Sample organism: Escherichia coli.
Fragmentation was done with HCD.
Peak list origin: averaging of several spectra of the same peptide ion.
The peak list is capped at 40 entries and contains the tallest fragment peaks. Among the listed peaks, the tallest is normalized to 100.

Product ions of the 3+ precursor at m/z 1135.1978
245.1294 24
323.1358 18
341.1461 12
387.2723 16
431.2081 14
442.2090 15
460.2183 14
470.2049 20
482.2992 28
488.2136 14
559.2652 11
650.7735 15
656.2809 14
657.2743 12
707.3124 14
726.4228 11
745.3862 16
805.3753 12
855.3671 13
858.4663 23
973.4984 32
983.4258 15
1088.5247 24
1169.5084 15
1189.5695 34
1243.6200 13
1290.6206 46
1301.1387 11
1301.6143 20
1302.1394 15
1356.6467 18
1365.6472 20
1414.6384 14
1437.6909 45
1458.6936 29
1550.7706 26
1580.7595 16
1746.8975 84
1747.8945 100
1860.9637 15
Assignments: 387.2723 y3, 745.3862 y6, 858.4663 y7, 973.4984 y8, 1088.5247 y9, 1189.5695 y10, 1290.6206 y11, 1437.6909 y12, 1550.7706 y13, 1746.8975 y15, 1243.6200 y21^2, 1301.1387 y22^2, 1365.6472 y23^2, 1458.6936 y24^2, 1580.7595 y26^2, 341.1461 b3, 488.2136 b4, 1356.6467 y23-H2O^2, 323.1358 b3-H2O, 470.2049 b4-H2O, 656.2809 b5-H2O, 657.2743 b5-NH3, 460.2183 a4, 245.1294 internal PF, 431.2081 internal PFW, 1747.8945 y15 M+1
Likeliest peptide: ENPFWQ(deam)DMTEQHLPVLFTTDDLNEDIVR
Reliability: very likely, 90%
Not ruled out: ENPFWQDMTEQ(deam)HLPVLFTTDDLNEDIVR (long shot, 5%)
The doubt is over which residue is modified.
Mods: deamidation on Q6
Intensity explained: 77%
Bonds covered: 16 of 27
Taxon: Escherichia coli